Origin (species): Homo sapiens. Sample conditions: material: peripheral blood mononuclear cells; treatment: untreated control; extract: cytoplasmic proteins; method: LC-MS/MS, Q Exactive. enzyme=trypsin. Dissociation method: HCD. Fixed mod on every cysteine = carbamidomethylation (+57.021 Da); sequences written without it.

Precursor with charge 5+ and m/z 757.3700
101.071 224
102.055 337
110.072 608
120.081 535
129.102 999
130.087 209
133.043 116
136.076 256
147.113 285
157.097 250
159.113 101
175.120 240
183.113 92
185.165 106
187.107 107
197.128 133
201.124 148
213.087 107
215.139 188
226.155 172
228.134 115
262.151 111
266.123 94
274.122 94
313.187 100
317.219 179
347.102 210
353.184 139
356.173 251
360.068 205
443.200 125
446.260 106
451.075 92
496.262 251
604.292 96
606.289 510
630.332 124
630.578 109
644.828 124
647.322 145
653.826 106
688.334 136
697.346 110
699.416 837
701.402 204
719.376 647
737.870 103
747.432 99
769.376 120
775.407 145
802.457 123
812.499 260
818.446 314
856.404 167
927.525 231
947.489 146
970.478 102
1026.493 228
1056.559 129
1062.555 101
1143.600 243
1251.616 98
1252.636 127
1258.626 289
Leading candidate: AFHSPHDKLSSVSVGDQFLVHQ(+0.98)SETTEVLCEGIK (0.45); else AFHSPHDKLSSVSVGDQFLVHQSETTEVLCEGIK via the M+1 peak (0.30); else AFHSPHDKLSSVSVGDQ(+0.98)FLVHQSETTEVLCEGIK (0.10)
Source protein: Protein THEMIS (THEMIS, Q8N1K5) | Organism: Homo sapiens | Measured neutral mass: 3781.814 Da
Assignments for the leading candidate:
101.071 224 imm. Q
102.055 337 imm. E
110.072 608 imm. H
120.081 535 imm. F
129.102 999 y1-H2O
130.087 209 y1-NH3
133.043 116 imm. C(cam)
136.076 256 none
147.113 285 y1
157.097 250 none
159.113 101 y3^2
175.120 240 none
183.113 92 none
185.165 106 none
187.107 107 none
197.128 133 none
201.124 148 none
213.087 107 none
215.139 188 none
226.155 172 none
228.134 115 none
262.151 111 none
266.123 94 none
274.122 94 none
313.187 100 none
317.219 179 y3
347.102 210 int CEG
353.184 139 none
356.173 251 b3
360.068 205 none
443.200 125 b4
446.260 106 y4
451.075 92 none
496.262 251 none
604.292 96 b11^2
606.289 510 y5
630.332 124 none
630.578 109 none
644.828 124 b12-H2O^2
647.322 145 b18^3
653.826 106 b12^2
688.334 136 none
697.346 110 b13^2
699.416 837 none
701.402 204 none
719.376 647 y6
737.870 103 b14-H2O^2
747.432 99 none
769.376 120 none
775.407 145 none
802.457 123 none
812.499 260 none
818.446 314 y7
856.404 167 none
927.525 231 none
947.489 146 y8
970.478 102 b18^2
1026.493 228 none
1056.559 129 none
1062.555 101 none
1143.600 243 none
1251.616 98 none
1252.636 127 none
1258.626 289 none